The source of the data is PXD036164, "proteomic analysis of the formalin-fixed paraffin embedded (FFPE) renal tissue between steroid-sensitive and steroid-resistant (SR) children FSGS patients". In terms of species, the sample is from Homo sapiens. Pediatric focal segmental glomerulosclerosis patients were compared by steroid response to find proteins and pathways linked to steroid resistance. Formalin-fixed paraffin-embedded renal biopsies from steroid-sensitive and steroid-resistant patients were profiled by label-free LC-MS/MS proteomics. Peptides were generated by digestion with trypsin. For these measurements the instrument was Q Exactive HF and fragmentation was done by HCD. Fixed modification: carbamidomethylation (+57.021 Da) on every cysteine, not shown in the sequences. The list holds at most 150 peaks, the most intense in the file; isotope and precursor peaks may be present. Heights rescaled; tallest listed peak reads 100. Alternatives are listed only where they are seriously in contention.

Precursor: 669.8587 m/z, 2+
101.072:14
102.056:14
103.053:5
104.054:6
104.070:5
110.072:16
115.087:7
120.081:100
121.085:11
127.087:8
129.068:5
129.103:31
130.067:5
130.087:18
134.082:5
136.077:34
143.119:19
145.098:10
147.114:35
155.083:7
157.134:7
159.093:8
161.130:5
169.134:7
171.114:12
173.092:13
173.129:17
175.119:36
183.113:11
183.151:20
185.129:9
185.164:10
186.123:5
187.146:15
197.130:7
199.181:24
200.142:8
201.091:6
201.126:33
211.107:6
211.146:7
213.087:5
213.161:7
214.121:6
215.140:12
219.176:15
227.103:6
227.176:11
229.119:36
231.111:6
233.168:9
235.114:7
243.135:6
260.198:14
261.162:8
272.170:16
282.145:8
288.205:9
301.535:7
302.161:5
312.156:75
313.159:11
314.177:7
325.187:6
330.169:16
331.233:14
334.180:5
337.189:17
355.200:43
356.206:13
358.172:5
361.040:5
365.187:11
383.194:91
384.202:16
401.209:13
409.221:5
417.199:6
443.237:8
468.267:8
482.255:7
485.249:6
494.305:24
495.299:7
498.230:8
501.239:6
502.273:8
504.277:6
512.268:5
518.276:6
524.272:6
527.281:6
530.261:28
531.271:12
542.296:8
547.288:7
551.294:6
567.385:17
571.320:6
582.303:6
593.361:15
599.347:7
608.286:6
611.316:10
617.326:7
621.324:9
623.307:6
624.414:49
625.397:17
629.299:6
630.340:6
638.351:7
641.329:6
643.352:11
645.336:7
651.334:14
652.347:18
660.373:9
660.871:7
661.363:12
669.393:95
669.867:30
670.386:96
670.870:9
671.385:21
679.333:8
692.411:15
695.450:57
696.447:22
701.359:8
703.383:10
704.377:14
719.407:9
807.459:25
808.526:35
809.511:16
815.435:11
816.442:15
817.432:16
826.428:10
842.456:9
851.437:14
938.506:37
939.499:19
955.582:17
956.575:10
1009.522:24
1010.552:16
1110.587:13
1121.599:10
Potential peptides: {"(fo)-TVTAMDVVYALK": "strong"}
Theoretical neutral mass: 1337.6901 Da | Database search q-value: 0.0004 | Protein: Histone H4 (H4C1, P62805) | Species: Homo sapiens | Observed mass: 1337.703 Da | Order taken from the database: T1-V2, D6-V7
Annotated peaks:
- 147.11: y1
- 260.20: y2
- 331.23: y3
- 494.31: y4
- 593.36: y5
- 807.46: y7
- 938.51: y8
- 1009.52: y9
- 1110.59: y10
- 229.12: b2
- 330.17: b3
- 401.21: b4
- 129.10: y1-18
- 130.09: y1-17
- 547.29: y10-17^2+
- 211.11: b2-18
- 312.16: b3-18
- 383.19: b4-18
- 102.06: a1
- 201.13: a2
- 334.18: int VYA
- 104.05: imm M
- 136.08: imm Y
- 313.16: b3-18 M+1